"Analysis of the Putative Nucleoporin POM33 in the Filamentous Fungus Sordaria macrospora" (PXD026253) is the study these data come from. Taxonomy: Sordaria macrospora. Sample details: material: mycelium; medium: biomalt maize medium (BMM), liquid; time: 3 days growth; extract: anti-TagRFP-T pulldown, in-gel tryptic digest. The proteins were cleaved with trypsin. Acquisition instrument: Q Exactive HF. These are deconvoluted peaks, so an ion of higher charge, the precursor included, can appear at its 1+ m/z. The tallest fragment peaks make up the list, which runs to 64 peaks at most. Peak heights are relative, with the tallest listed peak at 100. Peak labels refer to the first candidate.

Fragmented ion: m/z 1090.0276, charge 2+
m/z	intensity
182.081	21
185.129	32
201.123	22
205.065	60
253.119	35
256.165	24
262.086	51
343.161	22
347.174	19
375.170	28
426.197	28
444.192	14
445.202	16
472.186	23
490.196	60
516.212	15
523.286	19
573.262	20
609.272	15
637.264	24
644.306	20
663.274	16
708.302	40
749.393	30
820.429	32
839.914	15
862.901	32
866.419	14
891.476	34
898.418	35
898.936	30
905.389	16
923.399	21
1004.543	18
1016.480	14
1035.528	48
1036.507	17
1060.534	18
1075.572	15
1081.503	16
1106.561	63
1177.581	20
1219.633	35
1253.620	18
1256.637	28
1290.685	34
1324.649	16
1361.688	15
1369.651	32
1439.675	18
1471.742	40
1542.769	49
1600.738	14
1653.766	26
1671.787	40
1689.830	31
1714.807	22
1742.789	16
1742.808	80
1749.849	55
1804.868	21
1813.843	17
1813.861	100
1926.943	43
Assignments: 182.081 is y1, 253.119 is y2, 1060.534 is y11, 1471.742 is y16, 1542.769 is y17, 1689.830 is y18, 1804.868 is y19, 205.065 is b2, 262.086 is b3, 375.170 is b4, 490.196 is b5, 637.264 is b6, 708.302 is b7, 923.399 is b10, 1369.651 is b14, 1600.738 is b17, 1671.787 is b18, 1742.808 is b19, 1813.861 is b20, 1926.943 is b21, 426.197 is b5-CH4SO, 472.186 is b5-H2O, 573.262 is b6-CH4SO, 644.306 is b7-CH4SO, 905.389 is b10-H2O, 1653.766 is b18-H2O, 862.901 is b19-H2O²⁺, 1749.849 is b20-CH4SO, 898.418 is b20-H2O²⁺, 347.174 is a4, 609.272 is a6, 1081.503 is parent-NH3²⁺, 185.129 is AL internal, 201.123 is IS internal, 256.165 is AAL internal, 343.161 is GGLD internal
Possible sequences:
1) M[Oxidation]GGLDFAGGTPVHISSGAAALAY	99%
PTMs: oxidation on M1 | Elemental formula: C96H147N25O31S | Calculated monoisotopic mass: 2178.0416 Da | Precursor error: -0.4 ppm | Share of listed intensity explained: 65% | Bond coverage: 15 of 22 | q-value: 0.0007 | Source protein: Ammonium transporter (SMACR_02744, A0A8S9A388) | Protein's organism: Sordaria macrospora | Precursor neutral mass: 2178.041 Da | Specificity: one end was not made by the enzyme | Order not fixed by the main ion series: M1-G2, G8-T10, P11-V12, H13-I14, S15-G17